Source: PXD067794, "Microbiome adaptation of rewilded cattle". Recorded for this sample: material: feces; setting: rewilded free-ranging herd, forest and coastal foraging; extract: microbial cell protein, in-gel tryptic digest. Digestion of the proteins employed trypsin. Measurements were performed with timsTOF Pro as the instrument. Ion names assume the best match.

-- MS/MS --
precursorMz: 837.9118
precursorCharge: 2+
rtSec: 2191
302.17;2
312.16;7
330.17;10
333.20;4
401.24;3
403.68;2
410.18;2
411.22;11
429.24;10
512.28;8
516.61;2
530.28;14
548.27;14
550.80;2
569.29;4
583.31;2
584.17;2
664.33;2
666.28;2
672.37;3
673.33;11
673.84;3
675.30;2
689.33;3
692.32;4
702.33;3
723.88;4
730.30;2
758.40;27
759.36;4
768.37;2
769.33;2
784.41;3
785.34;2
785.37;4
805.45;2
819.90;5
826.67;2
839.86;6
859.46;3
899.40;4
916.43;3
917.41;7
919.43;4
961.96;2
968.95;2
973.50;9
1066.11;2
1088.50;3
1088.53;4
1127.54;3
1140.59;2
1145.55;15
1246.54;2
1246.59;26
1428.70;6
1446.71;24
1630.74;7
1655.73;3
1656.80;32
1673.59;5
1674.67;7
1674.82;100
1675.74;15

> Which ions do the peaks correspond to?
1674.82: parent+ | 758.40: y7+ | 1246.59: y13+ | 1446.71: y15+ | 1145.55: y12+ | 548.27: y5+ | 530.28: b5+ | 411.22: b4-H2O+ | 673.33: y14++ | 429.24: b4+ | 330.17: b3+ | 973.50: y10+ | 512.28: b5-H2O+ | 917.41: b10+ | 312.16: b3-H2O+ | 1428.70: y15-H2O+ | 569.29: b6-H2O+ | 759.36: b8+ | 1088.53: y11+ | 899.40: b10-H2O+ | 702.33: b7+ | 859.46: y8+ | 401.24: a4+ | 302.17: a3+ | 664.33: y14-H2O++

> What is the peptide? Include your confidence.
DLTVTGDGGTPLSEGQK (99%)